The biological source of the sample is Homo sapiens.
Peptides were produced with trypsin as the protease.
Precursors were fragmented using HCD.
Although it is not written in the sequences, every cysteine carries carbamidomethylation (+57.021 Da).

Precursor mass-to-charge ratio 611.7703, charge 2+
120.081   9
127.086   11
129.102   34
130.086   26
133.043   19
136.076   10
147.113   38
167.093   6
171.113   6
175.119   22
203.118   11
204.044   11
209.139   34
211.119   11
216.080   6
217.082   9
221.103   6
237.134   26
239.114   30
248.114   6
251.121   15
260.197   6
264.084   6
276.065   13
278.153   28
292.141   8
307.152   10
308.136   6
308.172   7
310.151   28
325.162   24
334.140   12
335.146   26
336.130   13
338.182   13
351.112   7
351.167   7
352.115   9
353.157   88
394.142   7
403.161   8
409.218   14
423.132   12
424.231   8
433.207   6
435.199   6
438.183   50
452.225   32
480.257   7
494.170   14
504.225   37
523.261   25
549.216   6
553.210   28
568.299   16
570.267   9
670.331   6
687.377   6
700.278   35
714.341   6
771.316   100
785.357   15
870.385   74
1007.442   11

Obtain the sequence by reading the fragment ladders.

Since the precursor at m/z 611.7703 has charge 2+, its neutral mass is 1221.526 Da.

y ladder, read from the C-terminal end, beginning with water plus a proton (19.018):
y1 147.113: +128.095 = K
y2 278.153: +131.040 = M
y3 438.183: +160.030 = C(+57.02)
y4 553.210: +115.027 = D
y5 700.278: +147.068 = F
y6 771.316: +71.038 = A
y7 870.385: +99.069 = V
y8 1007.442: +137.057 = H
Remaining mass between the last y ion and MH+: 215.09 = a gap, perhaps N + T, or Q + S

For the b series, read from the N-terminus and start from a proton (1.007):
b? 353.157: +352.150 = a gap that this step does not resolve
b? 452.225: +99.068 = V
b? 523.261: +71.036 = A
b? 670.331: +147.070 = F
b? 785.357: +115.026 = D
Step from the last b ion to MH+ less water: 419.17 = a gap that this step does not resolve

That gives <215.09>HVAFDCMK; these steps do not settle the rest.

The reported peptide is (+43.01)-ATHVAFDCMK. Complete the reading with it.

215.09 Da is (+43.01)-AT, whose residues add up to 215.091.
Calculated mass 1221.527 Da; observed 1221.526 Da.

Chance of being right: 0.99
Ion assignments: 771.32 y6; 353.16 b3; 870.39 y7; 438.18 y3; 147.11 y1; 504.23 y8++; 700.28 y5; 209.14 internal HV-CO; 129.10 y1-H2O; 452.23 b4; 239.11 internal TH; 553.21 y4; 278.15 y2; 335.15 b3-H2O; 130.09 y1-NH3; 237.13 internal HV; 523.26 b5; 325.16 a3; 133.04 imm C(cam); 785.36 b7; 494.17 internal AFDC; 409.22 internal THVA; 338.18 internal THV; 276.07 internal DC; 334.14 internal AFD; 423.13 internal FDC; 1007.44 y8; 211.12 internal TH-CO; 120.08 imm F; 424.23 a4; 308.17 internal HVA; 171.11 internal VA; 221.10 internal TH-H2O; 670.33 b6; 433.21 internal VAFD